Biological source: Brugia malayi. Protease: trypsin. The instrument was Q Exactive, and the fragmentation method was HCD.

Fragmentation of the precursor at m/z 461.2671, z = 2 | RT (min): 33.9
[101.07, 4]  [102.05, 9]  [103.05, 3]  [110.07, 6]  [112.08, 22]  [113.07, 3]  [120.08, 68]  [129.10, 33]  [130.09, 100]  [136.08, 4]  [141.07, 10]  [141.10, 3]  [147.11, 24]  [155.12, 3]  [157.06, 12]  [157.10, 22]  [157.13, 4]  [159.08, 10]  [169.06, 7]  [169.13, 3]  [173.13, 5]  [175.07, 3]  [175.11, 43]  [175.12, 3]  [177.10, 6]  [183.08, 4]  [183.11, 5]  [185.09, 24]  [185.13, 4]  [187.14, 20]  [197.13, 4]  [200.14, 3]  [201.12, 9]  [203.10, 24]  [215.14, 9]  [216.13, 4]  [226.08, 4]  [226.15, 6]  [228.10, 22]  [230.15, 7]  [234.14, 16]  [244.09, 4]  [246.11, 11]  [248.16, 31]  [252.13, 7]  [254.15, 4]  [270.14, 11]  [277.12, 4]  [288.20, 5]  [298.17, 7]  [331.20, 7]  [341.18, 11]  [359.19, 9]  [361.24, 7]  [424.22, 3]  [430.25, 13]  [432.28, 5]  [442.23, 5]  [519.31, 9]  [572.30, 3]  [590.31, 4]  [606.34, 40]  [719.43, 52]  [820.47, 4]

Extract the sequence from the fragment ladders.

The precursor, m/z 461.2671 with charge state 2+, has neutral mass 920.520 Da.

In the y series, reading runs from the C-terminus and begins at water plus a proton (19.018):
y1 147.11: +128.09 = K
y2 248.16: +101.05 = T
y3 361.24: +113.08 = L/I
y4 432.28: +71.04 = A
y5 519.31: +87.03 = S
y6 606.34: +87.03 = S
y7 719.43: +113.09 = L/I
y8 820.47: +101.04 = T
Interval from the last y ion to the full peptide (MH+): 101.06 = T

TTLSSAITK is the matched peptide, and its calculated mass is 920.518 Da. The ladders do not distinguish L from I.

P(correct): 0.99
Peak identities:
y1 +K: 147.11
y2 +T: 248.16
y3 +I: 361.24
y4 +A: 432.28
y5 +S: 519.31
y6 +S: 606.34
y7 +L: 719.43
y8 +T: 820.47
b2 +TT: 203.10
y1-18: 129.10
y1-17: 130.09
y2-18: 230.15
b2-18: 185.09
b3-18: 298.17
a2: 175.11
int SA-18: 141.07
int SS-18: 157.06
int AI-28: 157.13
int SA: 159.08
int LS-28: 173.13
int SS: 175.07
int LS-18: 183.11
int AI: 185.13
int TL-28: 187.14
int TL-18: 197.13
int LS: 201.12
int TL: 215.14
int SSA-18: 228.10
int SSA: 246.11
int LSSA: 359.19